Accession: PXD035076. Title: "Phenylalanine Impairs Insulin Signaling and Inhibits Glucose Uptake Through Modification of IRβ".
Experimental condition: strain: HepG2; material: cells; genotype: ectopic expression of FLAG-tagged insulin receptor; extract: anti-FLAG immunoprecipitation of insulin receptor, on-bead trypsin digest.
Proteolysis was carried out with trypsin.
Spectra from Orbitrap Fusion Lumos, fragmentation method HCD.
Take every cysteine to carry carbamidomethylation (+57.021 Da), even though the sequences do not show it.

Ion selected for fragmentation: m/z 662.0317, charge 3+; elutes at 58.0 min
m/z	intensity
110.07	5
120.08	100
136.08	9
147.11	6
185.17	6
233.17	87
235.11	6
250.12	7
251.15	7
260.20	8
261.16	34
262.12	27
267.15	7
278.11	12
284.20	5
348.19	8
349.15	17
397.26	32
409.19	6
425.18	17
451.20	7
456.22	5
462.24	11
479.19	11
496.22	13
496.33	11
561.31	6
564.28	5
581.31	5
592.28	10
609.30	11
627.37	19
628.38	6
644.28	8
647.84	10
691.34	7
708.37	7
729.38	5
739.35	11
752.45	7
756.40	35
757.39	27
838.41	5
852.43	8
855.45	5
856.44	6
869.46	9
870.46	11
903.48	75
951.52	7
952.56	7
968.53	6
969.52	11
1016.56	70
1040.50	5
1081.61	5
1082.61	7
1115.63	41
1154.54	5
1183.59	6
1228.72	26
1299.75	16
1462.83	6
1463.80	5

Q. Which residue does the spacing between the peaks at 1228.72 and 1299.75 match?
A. The residue matching the gap of 71.03 is alanine (A), residue mass 71.04.

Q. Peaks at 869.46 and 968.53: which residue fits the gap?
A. That is a gap of 99.07, so it matches valine (V) (residue mass 99.07).

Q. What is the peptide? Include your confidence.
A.
#1 LFFNYALVIFEMVHLK, probability 0.99

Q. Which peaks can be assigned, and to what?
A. {"immonium H": 110.07, "immonium F": 120.08, "immonium Y": 136.08, "y1": 147.11, "a2": 233.17, "int(YA)": 235.11, "int(NY-CO)": 250.12, "int(HL)": 251.15, "y2": 260.20, "b2": 261.16, "int(FN)": 262.12, "int(NY)": 278.11, "int(ALV)": 284.20, "int(YAL)": 348.19, "int(NYA)": 349.15, "y3": 397.26, "int(FFN)": 409.19, "int(FNY)": 425.18, "int(NYAL)": 462.24, "int(FNYA)": 496.22, "y4": 496.33, "y5": 627.37, "b6-NH3": 739.35, "y6": 756.40, "b7-NH3": 852.43, "b7": 869.46, "y7": 903.48, "b8": 968.53, "y8": 1016.56, "b9": 1081.61, "b9 isotope": 1082.61, "y9": 1115.63, "y10": 1228.72, "y11": 1299.75, "y12": 1462.83}

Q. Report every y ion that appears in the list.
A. y1, y2, y3, y4, y5, y6, y7, y8, y9, y10, y11 and y12.

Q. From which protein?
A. Insulin receptor (INSR, P06213), residues 114 to 129.